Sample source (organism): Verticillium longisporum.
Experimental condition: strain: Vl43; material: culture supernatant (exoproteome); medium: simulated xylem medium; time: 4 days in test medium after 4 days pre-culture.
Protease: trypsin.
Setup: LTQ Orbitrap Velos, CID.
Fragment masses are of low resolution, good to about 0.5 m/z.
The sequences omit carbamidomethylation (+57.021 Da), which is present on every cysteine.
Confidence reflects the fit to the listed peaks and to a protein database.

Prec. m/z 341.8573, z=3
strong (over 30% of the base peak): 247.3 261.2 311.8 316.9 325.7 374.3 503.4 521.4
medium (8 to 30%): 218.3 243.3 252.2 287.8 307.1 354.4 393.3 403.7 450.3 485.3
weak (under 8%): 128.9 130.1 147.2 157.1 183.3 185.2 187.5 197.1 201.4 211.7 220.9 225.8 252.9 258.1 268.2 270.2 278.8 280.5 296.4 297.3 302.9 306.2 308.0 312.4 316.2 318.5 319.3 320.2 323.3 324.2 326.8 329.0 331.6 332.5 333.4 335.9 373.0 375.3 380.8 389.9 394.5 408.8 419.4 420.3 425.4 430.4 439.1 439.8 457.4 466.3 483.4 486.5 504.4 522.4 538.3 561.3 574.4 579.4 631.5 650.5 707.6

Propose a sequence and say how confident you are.
AHAIGAEGVAK [firm]

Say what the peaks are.
147.2	y1
218.3	y2
374.3	y4
503.4	y5
574.4	y6
287.8	y6^2
631.5	y7
316.2	y7^2
393.3	b4
450.3	b5
521.4	b6
261.2	b6^2
650.5	b7
325.7	b7^2
707.6	b8
354.4	b8^2
403.7	b9^2
485.3	y5-H2O
243.3	y5-H2O^2
307.1	y7-H2O^2
252.2	a3 or y5^2
486.5	y5-H2O+i
504.4	y5+i
522.4	b6+i

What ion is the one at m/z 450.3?
m/z 450.3 is assigned as b5, that is, the first 5 residues (AHAIG), charge 1+.

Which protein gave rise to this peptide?
beta-glucosidase (BN1723_012456, A0A0G4LJ67), residues 137 to 147 (not unique: other genes encoding it, 4).